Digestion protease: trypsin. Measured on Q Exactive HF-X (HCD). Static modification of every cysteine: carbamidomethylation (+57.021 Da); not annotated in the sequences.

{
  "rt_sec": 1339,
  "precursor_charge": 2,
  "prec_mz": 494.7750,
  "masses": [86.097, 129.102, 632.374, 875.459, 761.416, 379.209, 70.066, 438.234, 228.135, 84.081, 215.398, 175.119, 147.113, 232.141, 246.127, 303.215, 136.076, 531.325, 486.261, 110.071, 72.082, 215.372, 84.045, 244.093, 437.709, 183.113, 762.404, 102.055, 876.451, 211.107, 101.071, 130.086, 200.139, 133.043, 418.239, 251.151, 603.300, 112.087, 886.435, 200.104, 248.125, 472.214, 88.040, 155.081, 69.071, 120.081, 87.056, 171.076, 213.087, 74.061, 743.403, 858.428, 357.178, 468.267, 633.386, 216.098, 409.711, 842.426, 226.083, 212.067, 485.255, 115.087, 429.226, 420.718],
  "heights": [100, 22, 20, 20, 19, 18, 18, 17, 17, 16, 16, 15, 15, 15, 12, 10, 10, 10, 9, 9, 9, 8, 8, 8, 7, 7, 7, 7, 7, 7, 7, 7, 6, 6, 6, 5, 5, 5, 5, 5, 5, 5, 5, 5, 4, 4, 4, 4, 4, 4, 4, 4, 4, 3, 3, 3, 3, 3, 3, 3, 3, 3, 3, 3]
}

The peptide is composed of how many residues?
8 residues long.

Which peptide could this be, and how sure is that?
INETLDRK
Match probability: 0.99
Not ruled out: -

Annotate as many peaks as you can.
y1 at 147.113 | y2 at 303.215 | y3 at 418.239 | y4 at 531.325 | y5 at 632.374 | y6 at 761.416 | y7 at 875.459 | y7²⁺ at 438.234 | b2 at 228.135 | b3 at 357.178 | y1-H2O at 129.102 | y1-NH3 at 130.086 | y6-H2O at 743.403 | y7-NH3 at 858.428 | y7-H2O²⁺ at 429.226 | b2-NH3 at 211.107 | a2 at 200.139 | p-NH3²⁺ at 486.261 | internal-NE-CO at 216.098 | internal-NE-H2O at 226.083 | internal-NE at 244.093 | Imm-T at 74.061 | Imm-E-H2O at 84.045 | Imm-K-NH3 at 84.081 | Imm-L/I at 86.097 | Imm-N at 87.056 | Imm-D at 88.040 | Imm-E at 102.055 | Imm-R-NH3 at 112.087